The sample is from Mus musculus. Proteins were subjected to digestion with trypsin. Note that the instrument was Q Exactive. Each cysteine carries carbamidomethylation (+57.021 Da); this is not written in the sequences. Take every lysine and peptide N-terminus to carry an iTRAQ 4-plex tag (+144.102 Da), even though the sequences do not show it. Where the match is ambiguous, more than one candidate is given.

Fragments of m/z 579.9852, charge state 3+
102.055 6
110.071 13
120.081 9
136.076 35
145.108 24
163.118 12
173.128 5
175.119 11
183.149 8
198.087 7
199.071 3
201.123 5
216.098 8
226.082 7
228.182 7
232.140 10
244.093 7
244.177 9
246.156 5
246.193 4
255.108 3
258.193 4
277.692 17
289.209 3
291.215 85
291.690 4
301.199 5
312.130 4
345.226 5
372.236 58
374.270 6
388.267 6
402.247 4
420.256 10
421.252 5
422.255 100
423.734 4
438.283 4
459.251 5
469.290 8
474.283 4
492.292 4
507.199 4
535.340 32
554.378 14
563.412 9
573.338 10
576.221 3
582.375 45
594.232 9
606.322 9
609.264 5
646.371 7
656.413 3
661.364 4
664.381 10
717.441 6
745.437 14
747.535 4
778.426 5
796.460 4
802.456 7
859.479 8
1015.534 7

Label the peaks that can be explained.
immonium E (102.055), immonium Y (136.076), whole tag (145.108), internal TN-H2O (198.087), internal TN (216.098), internal NE-H2O (226.082), internal NE (244.093), b(1) (244.177), y(1) (291.215), b(2) (372.236), y(2) (422.255), b(3) (469.290), y(3) (535.340), a(4) (554.378), b(4) (582.375), y(4)-H2O (646.371), y(4) (664.381), a(5) (717.441), b(5) (745.437), y(5) (778.426), b(6) (802.456), b(7) (859.479)

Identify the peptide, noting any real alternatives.
VQPIYGGTNEIMK
Probability: 0.99
Could also be: -